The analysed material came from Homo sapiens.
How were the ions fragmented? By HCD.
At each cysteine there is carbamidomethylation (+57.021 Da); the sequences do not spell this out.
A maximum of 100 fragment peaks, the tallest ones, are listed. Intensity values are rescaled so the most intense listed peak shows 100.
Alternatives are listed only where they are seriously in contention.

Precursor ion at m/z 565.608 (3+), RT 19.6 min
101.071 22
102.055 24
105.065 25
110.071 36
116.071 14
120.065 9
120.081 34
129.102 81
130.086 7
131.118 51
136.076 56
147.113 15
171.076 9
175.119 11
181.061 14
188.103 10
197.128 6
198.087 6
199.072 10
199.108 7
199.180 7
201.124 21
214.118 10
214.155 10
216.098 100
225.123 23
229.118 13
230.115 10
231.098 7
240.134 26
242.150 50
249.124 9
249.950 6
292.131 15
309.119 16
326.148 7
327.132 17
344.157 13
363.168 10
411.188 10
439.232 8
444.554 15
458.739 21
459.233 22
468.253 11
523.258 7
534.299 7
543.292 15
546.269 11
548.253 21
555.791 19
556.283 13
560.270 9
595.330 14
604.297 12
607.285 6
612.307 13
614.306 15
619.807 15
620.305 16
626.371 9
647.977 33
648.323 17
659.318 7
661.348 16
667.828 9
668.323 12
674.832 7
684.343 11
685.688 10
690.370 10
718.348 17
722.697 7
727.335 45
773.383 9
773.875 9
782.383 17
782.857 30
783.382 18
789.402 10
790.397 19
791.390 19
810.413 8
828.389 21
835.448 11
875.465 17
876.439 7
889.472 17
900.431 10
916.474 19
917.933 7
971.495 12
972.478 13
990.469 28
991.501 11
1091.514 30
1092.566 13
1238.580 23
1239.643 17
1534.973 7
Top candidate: IQSQFTDAQKHYQT [99%]
PTMs: none
Elemental formula: C74H111N21O25
Intensity explained: 31%
Bond coverage: 7 of 13
From protein: Desmoplakin (DSP, P15924)
Residues: 608-621
Order not fixed by the main ion series: I1-Q2, S3-Q4, D7-K10, Y12-Q13
Interpreted peaks: {"136.076": "Imm-Y", "242.150": "b2", "727.335": "y12^2", "110.071": "Imm-H", "120.081": "Imm-F", "782.857": "y13-17^2", "1091.514": "y9", "990.469": "y8", "102.055": "y1-18", "225.123": "b2-17", "1238.580": "y10", "101.071": "Imm-Q", "548.253": "y4", "344.157": "internal QSQ", "604.297": "b5", "546.269": "y9^2", "230.115": "y2-18", "363.168": "internal SQF", "411.188": "y3", "214.155": "a2", "120.065": "y1", "439.232": "b4-18", "326.148": "internal QSQ-18", "659.318": "y5-17", "231.098": "y2-17"}